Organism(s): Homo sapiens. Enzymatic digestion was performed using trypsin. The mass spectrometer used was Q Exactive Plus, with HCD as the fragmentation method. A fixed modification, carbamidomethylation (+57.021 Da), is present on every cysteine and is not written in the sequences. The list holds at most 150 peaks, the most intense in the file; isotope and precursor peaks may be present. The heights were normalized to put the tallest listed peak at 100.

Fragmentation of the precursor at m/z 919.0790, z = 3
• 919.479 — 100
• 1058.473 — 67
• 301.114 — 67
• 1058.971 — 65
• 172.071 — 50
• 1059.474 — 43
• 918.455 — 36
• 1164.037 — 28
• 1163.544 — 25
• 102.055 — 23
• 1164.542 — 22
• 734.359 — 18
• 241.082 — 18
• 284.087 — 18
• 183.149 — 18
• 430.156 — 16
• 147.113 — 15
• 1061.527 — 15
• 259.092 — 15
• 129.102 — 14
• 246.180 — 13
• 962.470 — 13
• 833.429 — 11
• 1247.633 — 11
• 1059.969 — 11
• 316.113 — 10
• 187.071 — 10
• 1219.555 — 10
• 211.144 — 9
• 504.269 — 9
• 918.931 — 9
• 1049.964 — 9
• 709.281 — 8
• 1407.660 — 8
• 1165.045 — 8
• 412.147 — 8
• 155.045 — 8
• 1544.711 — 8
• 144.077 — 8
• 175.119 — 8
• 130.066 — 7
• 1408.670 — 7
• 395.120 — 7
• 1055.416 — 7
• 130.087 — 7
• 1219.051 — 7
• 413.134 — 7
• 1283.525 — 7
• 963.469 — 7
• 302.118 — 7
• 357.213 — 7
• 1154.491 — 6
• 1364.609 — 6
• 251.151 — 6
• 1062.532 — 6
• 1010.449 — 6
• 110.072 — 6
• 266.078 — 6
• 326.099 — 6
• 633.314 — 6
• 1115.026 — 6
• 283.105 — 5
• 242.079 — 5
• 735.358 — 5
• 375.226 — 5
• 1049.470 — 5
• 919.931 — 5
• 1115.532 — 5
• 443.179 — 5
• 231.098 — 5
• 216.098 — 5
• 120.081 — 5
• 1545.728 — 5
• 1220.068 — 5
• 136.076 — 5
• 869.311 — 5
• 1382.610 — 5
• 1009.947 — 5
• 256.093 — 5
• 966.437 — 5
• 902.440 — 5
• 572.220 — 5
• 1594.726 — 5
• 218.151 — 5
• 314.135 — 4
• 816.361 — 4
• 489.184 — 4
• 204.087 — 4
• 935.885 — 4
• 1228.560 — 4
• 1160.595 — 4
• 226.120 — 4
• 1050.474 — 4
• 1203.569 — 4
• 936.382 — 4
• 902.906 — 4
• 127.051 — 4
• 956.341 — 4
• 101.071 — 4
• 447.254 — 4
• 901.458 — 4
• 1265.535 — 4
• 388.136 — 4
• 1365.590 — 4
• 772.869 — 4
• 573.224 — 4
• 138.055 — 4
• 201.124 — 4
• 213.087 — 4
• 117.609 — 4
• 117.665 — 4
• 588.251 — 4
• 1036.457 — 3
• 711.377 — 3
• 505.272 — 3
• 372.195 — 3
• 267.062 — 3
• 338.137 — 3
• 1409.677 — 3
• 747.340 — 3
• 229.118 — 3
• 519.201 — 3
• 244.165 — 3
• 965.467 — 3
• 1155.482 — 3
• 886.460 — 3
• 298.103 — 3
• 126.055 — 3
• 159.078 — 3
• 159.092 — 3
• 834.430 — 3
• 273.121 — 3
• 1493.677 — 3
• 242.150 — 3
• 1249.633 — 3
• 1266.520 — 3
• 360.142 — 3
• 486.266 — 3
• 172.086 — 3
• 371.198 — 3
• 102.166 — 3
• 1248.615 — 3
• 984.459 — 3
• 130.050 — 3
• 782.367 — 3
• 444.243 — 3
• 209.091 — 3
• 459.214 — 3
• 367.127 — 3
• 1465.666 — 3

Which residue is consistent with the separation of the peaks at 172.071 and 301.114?
Observed difference: 129.043. Matching residue: glutamate (E). Residue mass: 129.043.

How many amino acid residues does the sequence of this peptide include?
A total of 24 residues.

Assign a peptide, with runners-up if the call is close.
1) NGEEPLPSEEEHCSVVEVTEEEVK | 99%

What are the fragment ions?
mz,ion
147.113,y1 +K
246.180,y2 +V
375.226,y3 +E
504.269,y4 +E
633.314,y5 +E
734.359,y6 +T
833.429,y7 +V
962.470,y8 +E
1061.527,y9 +V
1160.595,y10 +V
1247.633,y11 +S
1407.660,y12 +C
1544.711,y13 +H
772.869,y13(2+)
966.437,y16(2+) +EEE
1009.947,y17(2+) +S
1058.473,y18(2+) +P
1115.026,y19(2+) +L
1163.544,y20(2+) +P
172.071,b2 +NG
301.114,b3 +E
430.156,b4 +E
129.102,y1-18
130.087,y1-17
357.213,y3-18
1049.470,y18-18(2+)
1049.964,y18-17(2+)
1219.051,y21-18(2+)
155.045,b2-17
283.105,b3-18
284.087,b3-17
412.147,b4-18
413.134,b4-17
144.077,a2
273.121,a3
159.078,int GE-28
183.149,int PL-28
187.071,int GE
201.124,int VT
211.144,int PL
213.087,int TE-18
229.118,int VE
231.098,int TE
241.082,int EE-18
259.092,int EE
298.103,int GEE-18
314.135,int PSE
316.113,int GEE
360.142,int TEE
388.136,int EEE
443.179,int PSEE
489.184,int TEEE
572.220,int PSEEE
709.281,int PSEEEH
102.055,immonium E
110.072,immonium H
302.118,b3 isotope
505.272,y4 isotope
735.358,y6 isotope
834.430,y7 isotope
963.469,y8 isotope
1010.449,y17(2+) isotope
1050.474,y18-17(2+) isotope
1058.971,y18(2+) isotope
1059.474,y18(2+) 2nd isotope
1059.969,y18(2+) 3rd isotope
1062.532,y9 isotope
1115.532,y19(2+) isotope
1164.037,y20(2+) isotope
1164.542,y20(2+) 2nd isotope
1165.045,y20(2+) 3rd isotope
1219.555,y21-18(2+) isotope
1408.670,y12 isotope
1409.677,y12 2nd isotope

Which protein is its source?
Calcium/calmodulin-dependent protein kinase kinase 1 (CAMKK1, Q8N5S9), residues 412 to 435.

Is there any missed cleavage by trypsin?
Missed sites: 0.